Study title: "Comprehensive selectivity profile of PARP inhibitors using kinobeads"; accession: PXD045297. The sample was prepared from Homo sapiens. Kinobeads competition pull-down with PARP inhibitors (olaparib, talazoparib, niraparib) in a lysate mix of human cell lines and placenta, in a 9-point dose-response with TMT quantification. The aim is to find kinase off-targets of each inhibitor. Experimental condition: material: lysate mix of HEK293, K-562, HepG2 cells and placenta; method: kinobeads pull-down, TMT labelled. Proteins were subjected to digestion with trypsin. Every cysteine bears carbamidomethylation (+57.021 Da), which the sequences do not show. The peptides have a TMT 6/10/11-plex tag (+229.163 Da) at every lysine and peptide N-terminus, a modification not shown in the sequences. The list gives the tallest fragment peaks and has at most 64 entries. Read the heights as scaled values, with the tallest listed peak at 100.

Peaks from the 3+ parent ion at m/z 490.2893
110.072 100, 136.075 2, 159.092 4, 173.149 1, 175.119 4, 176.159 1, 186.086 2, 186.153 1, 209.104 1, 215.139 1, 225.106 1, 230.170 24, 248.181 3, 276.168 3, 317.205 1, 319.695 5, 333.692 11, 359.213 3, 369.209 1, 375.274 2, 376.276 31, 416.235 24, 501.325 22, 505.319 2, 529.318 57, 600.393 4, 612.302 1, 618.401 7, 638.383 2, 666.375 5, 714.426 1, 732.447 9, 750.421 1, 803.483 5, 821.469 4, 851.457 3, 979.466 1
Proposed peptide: EGIHANEIK (0.99)
PTMs: only the fixed ones | Formula: C59[13C]8H111N15[15N]2O19 | Theoretical neutral mass: 1467.8451 Da | Precursor error: +0.6 ppm | Explained intensity: 89% | Backbone bonds with an ion: 7 of 8 | Protein: Serine/threonine-protein kinase MRCK alpha (CDC42BPA, Q5VT25) | Location: 708-716 | Species: Homo sapiens | Observed mass: 1467.846 Da
Matched peaks: immonium H 110.072, internal AN 186.086, internal HA 209.104, intact tag 230.170, b4 2+ 333.692, b1 359.213, b5 2+ 369.209, y1 376.276, b2 416.235, a3 501.325, b3 529.318, y3-H2O 600.393, y3 618.401, a4 638.383, b4 666.375, y4-H2O 714.426, y4 732.447, y5 803.483, b6 851.457